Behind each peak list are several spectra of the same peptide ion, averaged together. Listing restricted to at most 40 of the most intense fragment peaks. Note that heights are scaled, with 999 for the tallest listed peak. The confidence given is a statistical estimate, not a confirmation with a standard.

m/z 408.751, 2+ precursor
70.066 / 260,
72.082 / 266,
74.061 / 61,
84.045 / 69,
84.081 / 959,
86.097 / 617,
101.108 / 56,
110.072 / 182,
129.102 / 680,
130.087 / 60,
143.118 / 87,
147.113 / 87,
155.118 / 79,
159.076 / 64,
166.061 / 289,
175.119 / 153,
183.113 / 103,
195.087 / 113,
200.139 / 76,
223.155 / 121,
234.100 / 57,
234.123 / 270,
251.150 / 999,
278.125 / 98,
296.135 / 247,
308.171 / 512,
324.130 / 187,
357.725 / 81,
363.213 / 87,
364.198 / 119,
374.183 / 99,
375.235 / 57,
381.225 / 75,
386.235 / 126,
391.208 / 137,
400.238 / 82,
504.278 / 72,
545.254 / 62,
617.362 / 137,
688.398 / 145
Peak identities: 175.119 [y1] | 375.235 [y3] | 504.278 [y4] | 617.362 [y5] | 688.398 [y6] | 200.139 [b2] | 183.113 [b2-NH3] | 101.108 [a1] | 400.238 [p-NH3++] | 84.045 [immonium E-H2O] | 84.081 [immonium K-NH3] | 86.097 [immonium L/I]
Assignment: KALELSR - confident, 99%
Chemical formula: C35H65N11O11 | Calculated monoisotopic mass: 815.4865 Da | Protein's organism: Escherichia coli | Residues the ladder does not order: L5-S6

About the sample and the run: The sample under study is from Escherichia coli. The peptide ions were fragmented by HCD.